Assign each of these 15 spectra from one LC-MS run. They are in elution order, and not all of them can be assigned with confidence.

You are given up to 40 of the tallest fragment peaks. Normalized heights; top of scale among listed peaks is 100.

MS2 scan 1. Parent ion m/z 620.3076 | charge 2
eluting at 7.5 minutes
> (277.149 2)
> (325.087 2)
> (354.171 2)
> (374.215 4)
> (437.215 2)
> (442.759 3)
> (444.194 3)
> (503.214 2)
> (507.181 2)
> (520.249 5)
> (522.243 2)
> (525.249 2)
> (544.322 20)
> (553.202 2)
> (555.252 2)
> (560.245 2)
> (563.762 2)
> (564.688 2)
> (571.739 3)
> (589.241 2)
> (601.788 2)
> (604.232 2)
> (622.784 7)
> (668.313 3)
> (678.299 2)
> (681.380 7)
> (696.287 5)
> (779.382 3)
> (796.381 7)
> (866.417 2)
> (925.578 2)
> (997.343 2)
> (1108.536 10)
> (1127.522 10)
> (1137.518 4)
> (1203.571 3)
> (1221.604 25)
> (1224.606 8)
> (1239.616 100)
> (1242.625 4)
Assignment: LSNEN(deam)HGIAQR
Reliability: probable
Next best: LSN(deam)ENHGIAQR [outside chance]
Chemical formula: C50H82N18O19 | Matched intensity: 54% | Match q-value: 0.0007 | Species: Homo sapiens | Precursor neutral mass: 1238.601 Da
Interpreted peaks, assuming the first: 1239.616 prec, 544.322 y5, 681.380 y6, 696.287 b6, 520.249 y9(2+), 374.215 y3, 779.382 y7-NH3, 563.762 y10(2+), 555.252 y10-NH3(2+)

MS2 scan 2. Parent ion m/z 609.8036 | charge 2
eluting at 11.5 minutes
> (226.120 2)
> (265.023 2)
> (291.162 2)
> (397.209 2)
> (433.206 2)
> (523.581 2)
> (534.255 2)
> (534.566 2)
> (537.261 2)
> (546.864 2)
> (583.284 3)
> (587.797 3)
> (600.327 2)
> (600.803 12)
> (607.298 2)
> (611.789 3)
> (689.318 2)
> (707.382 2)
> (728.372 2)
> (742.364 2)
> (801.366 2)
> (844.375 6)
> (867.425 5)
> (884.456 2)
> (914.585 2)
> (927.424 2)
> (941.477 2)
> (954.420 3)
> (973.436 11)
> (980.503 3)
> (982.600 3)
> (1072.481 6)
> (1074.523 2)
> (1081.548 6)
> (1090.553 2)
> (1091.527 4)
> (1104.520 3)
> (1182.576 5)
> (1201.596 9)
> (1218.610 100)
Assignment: HTLNQIDEVK + a sodium ion in place of a proton (+21.982 Da) (site open)
Reliability: probable
Next best: none in contention
Species: Homo sapiens | Precursor neutral mass: 1217.593 Da
Interpreted peaks: 1218.610 prec, 600.803 prec-H2O(2+), 973.436 b8, 1081.548 y9, 867.425 y7, 980.503 y8, 707.382 b6, 607.298 y5-H2O, 397.209 y3

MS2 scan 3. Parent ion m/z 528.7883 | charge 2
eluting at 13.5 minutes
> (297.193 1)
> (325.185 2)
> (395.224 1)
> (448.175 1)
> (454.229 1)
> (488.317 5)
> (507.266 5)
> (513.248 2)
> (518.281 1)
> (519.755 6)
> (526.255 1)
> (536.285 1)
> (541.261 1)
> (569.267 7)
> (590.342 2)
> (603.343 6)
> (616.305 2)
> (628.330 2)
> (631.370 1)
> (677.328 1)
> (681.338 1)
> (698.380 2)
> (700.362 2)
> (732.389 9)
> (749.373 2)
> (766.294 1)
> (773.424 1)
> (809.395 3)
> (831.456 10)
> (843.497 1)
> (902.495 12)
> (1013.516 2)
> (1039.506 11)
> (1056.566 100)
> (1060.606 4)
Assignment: (+26)-LQGEADAAKK
Reliability: outside chance
Next best: none in contention
Precursor neutral mass: 1055.562 Da
Interpreted peaks: 1056.566 prec, 732.389 y7, 603.343 y6, 507.266 b5-H2O, 325.185 b3, 297.193 a3, 454.229 b4

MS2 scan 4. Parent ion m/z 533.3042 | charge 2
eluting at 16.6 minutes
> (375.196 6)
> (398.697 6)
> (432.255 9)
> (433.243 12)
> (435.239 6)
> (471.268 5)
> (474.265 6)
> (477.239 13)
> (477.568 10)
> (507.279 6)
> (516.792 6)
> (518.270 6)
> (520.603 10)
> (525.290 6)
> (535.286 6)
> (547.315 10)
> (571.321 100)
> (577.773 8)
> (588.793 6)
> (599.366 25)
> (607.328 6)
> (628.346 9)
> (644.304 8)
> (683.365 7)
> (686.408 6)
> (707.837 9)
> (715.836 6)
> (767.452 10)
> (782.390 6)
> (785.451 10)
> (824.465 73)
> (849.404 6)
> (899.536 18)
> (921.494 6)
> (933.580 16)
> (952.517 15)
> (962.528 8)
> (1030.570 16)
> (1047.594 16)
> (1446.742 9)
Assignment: LQGT(-h2o)LPVEAR
Reliability: favoured
Next best: none in contention
Precursor neutral mass: 1064.594 Da
Interpreted peaks: 571.321 y5, 824.465 y8, 952.517 y9, 767.452 y7, 474.265 y4, 375.196 y3

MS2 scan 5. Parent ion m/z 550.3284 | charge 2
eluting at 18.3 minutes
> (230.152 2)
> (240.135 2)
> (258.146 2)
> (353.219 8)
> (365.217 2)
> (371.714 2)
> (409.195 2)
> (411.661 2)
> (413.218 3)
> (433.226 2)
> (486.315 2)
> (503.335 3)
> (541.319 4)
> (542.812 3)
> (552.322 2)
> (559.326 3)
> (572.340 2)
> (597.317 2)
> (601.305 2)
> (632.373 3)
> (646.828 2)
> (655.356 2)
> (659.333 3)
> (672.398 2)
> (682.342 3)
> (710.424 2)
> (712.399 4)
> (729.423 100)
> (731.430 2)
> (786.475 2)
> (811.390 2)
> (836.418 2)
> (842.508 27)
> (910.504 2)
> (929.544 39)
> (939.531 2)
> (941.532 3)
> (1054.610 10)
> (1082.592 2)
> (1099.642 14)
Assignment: (cam)-ISLPESLKR
Reliability: favoured
Next best: none in contention
Precursor neutral mass: 1098.642 Da
Interpreted peaks: 729.423 y6, 929.544 y8, 842.508 y7, 1099.642 prec, 353.219 b3-H2O, 712.399 y6-NH3, 541.319 prec-H2O(2+), 503.335 y4, 632.373 y5, 240.135 b2-H2O, 258.146 b2, 365.217 y6(2+), 597.317 b5, 230.152 a2

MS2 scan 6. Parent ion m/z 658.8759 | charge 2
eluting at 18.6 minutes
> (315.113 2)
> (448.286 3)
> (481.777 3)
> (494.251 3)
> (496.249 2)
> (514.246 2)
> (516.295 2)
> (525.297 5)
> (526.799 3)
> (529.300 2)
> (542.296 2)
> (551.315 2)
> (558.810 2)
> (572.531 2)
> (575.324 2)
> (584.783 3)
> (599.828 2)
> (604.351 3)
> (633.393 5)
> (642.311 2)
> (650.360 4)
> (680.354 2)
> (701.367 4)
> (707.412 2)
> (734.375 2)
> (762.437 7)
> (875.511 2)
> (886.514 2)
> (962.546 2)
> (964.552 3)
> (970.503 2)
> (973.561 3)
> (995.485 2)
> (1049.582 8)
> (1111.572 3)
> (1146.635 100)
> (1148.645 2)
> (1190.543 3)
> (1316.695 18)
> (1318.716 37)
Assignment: GLPSSIEK(cam)TISK
Reliability: favoured
Next best: none in contention
Precursor neutral mass: 1315.737 Da
Interpreted peaks: 1146.635 y10, 1049.582 y9, 762.437 y6, 633.393 y5, 525.297 y9(2+), 650.360 prec-NH3(2+), 481.777 y8(2+), 962.546 y8, 970.503 b9, 516.295 y9-H2O(2+), 542.296 b10(2+), 875.511 y7, 529.300 int. IEK(cam)T, 514.246 int. PSSIE

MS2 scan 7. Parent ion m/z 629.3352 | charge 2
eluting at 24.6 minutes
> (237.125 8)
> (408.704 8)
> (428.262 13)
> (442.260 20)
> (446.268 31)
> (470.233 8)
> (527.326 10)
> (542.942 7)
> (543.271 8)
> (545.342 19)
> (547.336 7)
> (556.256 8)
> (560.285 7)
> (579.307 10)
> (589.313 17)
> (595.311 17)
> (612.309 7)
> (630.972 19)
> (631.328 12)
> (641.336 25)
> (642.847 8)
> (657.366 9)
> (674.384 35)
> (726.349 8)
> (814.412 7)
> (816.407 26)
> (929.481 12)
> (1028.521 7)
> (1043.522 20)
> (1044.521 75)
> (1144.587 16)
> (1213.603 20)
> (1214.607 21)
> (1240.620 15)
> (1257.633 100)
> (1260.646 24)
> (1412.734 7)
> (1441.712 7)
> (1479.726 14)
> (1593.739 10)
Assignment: unknown
Precursor neutral mass: 1256.656 Da

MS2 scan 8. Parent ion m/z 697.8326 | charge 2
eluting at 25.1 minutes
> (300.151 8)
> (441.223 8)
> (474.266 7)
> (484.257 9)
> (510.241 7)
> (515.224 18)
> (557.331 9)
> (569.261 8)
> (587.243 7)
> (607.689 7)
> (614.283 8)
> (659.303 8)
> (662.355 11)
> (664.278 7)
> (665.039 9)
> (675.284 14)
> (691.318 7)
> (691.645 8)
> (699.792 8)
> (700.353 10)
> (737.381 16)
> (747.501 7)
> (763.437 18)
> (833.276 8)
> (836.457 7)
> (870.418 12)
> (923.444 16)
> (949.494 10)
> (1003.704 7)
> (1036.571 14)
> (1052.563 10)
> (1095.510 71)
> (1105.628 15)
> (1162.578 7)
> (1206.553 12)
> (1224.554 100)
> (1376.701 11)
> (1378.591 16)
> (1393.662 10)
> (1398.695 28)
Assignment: AVEGDC(cam)DFQLLK
Reliability: uncertain
Next best: none in contention
Precursor neutral mass: 1393.651 Da
Interpreted peaks: 1224.554 y10, 1095.510 y9, 763.437 y6, 1206.553 y10-H2O, 300.151 b3

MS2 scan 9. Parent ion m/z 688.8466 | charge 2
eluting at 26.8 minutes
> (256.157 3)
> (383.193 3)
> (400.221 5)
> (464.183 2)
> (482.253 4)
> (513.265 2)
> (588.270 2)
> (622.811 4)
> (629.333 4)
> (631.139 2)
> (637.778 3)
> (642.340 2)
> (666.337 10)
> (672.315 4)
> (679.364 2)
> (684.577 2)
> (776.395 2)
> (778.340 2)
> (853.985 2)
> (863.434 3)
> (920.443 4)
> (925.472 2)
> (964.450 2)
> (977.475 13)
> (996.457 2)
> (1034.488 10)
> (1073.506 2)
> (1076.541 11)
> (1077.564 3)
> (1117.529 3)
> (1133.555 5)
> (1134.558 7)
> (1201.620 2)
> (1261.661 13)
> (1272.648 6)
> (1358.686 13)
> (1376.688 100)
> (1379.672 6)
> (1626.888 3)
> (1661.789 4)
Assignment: DK(cam)VNSFFSTFK
Reliability: uncertain
Next best: (cam)-DKVNSFFSTFK [outside chance]; D(cam)KVNSFFSTFK [outside chance]
Precursor neutral mass: 1375.679 Da
Interpreted peaks, assuming the first: 1376.688 prec, 977.475 y8, 1261.661 y10, 1076.541 y9, 400.221 b3, 622.811 y10-NH3(2+), 629.333 y5, 383.193 b3-NH3, 863.434 y7, 776.395 y6, 964.450 b8-H2O

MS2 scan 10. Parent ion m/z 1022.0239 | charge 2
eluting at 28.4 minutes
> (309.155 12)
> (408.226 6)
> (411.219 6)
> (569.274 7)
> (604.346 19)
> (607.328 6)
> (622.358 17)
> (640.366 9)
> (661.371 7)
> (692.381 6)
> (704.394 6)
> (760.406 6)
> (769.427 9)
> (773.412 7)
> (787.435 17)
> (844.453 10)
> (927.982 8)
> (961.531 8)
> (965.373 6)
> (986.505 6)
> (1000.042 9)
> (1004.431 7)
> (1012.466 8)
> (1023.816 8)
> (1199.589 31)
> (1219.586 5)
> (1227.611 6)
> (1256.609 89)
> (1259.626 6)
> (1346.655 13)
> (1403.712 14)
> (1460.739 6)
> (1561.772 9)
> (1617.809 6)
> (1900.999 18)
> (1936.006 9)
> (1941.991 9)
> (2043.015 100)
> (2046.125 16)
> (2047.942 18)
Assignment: AAPSVTLFPPSSE(cam)ELQANK
Reliability: outside chance
Next best: AAPSVTLFPPSSEE(cam)LQANK [outside chance]
Precursor neutral mass: 2042.033 Da
Interpreted peaks, assuming the first: 1256.609 y11, 622.358 b7-H2O, 787.435 b8, 309.155 b4-H2O, 769.427 b8-H2O, 640.366 b7, 1617.809 y14, 408.226 b5-H2O, 986.505 y18(2+)

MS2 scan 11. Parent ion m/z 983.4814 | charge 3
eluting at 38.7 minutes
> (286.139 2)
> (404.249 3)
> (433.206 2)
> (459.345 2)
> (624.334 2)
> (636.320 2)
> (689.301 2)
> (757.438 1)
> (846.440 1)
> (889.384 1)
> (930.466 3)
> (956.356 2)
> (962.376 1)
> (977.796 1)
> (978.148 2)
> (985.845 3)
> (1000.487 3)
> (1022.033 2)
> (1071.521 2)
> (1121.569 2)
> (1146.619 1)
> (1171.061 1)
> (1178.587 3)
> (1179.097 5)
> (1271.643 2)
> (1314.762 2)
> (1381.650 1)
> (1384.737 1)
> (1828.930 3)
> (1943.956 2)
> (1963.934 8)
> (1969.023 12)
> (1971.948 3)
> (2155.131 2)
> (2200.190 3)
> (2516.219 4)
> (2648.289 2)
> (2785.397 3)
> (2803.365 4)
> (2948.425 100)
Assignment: VDAFC(cam)GGSIVN(deam)EKWIVTAAHC(cam)VETGVK
Reliability: favoured
Next best: none in contention
Precursor neutral mass: 2947.422 Da
Interpreted peaks: 2948.425 prec, 1179.097 y22(2+) isotope, 2516.219 y23, 1178.587 y22(2+), 930.466 b17-H2O(2+), 404.249 y4, 1000.487 y9, 1071.521 y10, 1271.643 y12, 636.320 y12(2+), 286.139 b3, 1121.569 y20(2+), 2155.131 y19, 433.206 b4, 889.384 b9-H2O, 1384.737 y13, 977.796 prec-NH3(3+)

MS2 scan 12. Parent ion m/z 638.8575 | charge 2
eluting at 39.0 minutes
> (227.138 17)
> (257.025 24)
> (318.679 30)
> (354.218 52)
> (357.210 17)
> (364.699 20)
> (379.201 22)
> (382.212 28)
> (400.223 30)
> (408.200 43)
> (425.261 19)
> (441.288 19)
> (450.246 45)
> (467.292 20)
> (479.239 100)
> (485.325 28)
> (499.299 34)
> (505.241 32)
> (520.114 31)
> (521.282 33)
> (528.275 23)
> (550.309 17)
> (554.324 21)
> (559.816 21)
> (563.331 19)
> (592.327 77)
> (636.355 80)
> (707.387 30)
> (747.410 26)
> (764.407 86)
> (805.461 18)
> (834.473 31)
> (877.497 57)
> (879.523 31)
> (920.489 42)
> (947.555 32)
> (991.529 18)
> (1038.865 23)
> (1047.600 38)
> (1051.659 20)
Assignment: TQGLAGLYRGLGA
Reliability: uncertain
Next best: none in contention
Precursor neutral mass: 1275.700 Da
Interpreted peaks: 636.355 y6, 877.497 y9, 1047.600 y11, 318.679 y6(2+), 400.223 b4, 382.212 b4-H2O, 528.275 b6

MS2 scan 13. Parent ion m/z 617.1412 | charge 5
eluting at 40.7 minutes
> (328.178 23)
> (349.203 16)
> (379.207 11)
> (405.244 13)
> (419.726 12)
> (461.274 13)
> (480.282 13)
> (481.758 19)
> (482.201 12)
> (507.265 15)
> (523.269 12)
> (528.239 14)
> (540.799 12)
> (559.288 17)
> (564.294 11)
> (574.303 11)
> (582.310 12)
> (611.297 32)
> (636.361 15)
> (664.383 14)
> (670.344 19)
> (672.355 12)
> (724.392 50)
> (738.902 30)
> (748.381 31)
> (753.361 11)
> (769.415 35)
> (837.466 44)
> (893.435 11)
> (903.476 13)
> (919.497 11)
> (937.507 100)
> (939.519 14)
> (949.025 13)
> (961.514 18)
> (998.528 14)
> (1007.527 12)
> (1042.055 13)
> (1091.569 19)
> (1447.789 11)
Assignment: LLSHC(cam)LLVTLAAH(cam)LPAEFTPAVHASLDK
Reliability: outside chance
Next best: LLSHC(cam)LLVTLAAHLPAE(cam)FTPAVHASLDK [outside chance]
Precursor neutral mass: 3080.670 Da
Interpreted peaks, assuming the first: 937.507 y9, 724.392 b6, 837.466 b7, 769.415 y7, 611.297 b5, 670.344 y6, 949.025 b17(2+), 379.207 int. AH(cam)L, 919.497 y9-H2O

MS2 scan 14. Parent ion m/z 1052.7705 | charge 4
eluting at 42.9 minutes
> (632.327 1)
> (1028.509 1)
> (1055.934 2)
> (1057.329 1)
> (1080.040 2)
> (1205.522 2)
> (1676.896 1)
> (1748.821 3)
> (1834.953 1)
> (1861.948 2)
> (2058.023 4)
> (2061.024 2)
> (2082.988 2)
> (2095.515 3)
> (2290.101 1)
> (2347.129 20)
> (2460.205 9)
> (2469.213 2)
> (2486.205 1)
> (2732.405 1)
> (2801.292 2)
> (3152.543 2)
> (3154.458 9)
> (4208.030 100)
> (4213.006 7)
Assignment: LKHLIVTPSGC(cam)GEQN(-nh3)MIGMTPTVIAVHYLDETEQWEK
Reliability: outside chance
Next best: LKHLIVTPSGC(cam)GEQ(-nh3)NMIGMTPTVIAVHYLDETEQWEK [outside chance]
Precursor neutral mass: 4207.053 Da
Interpreted peaks, assuming the first: 4208.030 prec, 2347.129 y20, 2460.205 y21, 2058.023 y17, 1748.821 b16, 1861.948 b17, 1080.040 y18(2+), 2290.101 y19

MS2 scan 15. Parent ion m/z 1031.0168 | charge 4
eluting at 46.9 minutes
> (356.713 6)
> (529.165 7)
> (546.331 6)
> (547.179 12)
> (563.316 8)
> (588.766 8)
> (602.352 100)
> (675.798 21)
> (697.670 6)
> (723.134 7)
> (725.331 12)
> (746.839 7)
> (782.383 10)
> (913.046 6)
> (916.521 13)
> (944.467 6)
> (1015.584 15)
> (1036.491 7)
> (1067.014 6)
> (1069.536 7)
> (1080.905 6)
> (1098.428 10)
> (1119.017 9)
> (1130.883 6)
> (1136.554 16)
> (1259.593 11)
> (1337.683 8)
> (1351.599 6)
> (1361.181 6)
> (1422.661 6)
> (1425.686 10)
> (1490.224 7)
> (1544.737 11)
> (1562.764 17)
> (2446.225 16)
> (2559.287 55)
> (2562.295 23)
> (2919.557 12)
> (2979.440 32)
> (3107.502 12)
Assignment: NN(deam)NEKDMALTAFVLISLQEAKDIC(cam)EEQVNSLPGSITK
Reliability: outside chance
Next best: N(deam)NNEKDMALTAFVLISLQEAKDIC(cam)EEQVNSLPGSITK [outside chance]; NNN(deam)EKDMALTAFVLISLQEAKDIC(cam)EEQVNSLPGSITK [outside chance]
Precursor neutral mass: 4120.038 Da
Interpreted peaks, assuming the first: 602.352 y6, 2559.287 y23, 675.798 b12(2+), 1562.764 b14, 2446.225 y22, 1015.584 y10, 916.521 y9, 547.179 int. C(cam)EEQ, 725.331 b13(2+), 1544.737 b14-H2O, 563.316 y11-H2O(2+), 1067.014 b19(2+)

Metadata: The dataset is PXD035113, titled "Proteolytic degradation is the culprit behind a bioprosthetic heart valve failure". Derived from Homo sapiens. The protease used was trypsin. Data were collected on maXis.